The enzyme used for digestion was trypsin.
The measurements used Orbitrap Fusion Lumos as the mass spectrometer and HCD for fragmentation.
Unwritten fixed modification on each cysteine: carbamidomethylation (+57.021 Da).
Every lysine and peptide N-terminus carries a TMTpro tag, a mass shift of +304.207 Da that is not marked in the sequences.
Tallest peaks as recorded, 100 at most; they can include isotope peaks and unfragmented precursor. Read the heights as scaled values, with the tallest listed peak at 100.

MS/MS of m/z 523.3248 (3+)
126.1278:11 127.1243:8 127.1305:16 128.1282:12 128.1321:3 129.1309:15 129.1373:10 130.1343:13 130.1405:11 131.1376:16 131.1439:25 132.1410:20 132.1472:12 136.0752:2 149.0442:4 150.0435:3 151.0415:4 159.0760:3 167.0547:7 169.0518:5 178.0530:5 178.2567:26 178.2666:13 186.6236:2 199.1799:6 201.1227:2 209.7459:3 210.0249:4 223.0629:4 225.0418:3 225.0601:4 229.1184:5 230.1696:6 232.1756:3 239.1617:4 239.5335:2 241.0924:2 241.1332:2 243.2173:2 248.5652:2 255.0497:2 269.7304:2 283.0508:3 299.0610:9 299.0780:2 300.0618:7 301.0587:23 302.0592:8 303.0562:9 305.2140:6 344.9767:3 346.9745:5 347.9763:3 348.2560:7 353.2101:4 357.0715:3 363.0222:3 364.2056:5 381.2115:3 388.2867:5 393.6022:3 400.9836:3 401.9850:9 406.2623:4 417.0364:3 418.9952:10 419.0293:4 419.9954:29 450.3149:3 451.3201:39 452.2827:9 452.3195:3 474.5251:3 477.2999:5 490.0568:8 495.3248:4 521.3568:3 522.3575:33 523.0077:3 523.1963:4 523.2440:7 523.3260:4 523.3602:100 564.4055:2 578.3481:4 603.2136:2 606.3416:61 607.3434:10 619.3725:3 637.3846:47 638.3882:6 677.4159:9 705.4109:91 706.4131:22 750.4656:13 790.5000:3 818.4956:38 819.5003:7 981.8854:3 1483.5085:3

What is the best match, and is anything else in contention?
1) TAEVLLDAK (99%)

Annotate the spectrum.
126.1278 (reporter) | 127.1243 (reporter) | 127.1305 (reporter) | 128.1282 (reporter) | 128.1321 (reporter) | 129.1309 (reporter) | 129.1373 (reporter) | 130.1343 (reporter) | 130.1405 (reporter) | 131.1376 (reporter) | 131.1439 (reporter) | 132.1410 (reporter) | 132.1472 (reporter) | 201.1227 (int EV-CO) | 229.1184 (int EV) | 305.2140 (cleaved tag) | 406.2623 (b1) | 451.3201 (y1) | 452.3195 (y1 iso1) | 477.2999 (b2) | 523.3260 (parent(3+)) | 578.3481 (a3) | 606.3416 (b3) | 607.3434 (b3 iso1) | 619.3725 (y3-H2O) | 637.3846 (y3) | 638.3882 (y3 iso1) | 677.4159 (a4) | 705.4109 (b4) | 706.4131 (b4 iso1) | 750.4656 (y4) | 790.5000 (a5) | 818.4956 (b5) | 819.5003 (b5 iso1)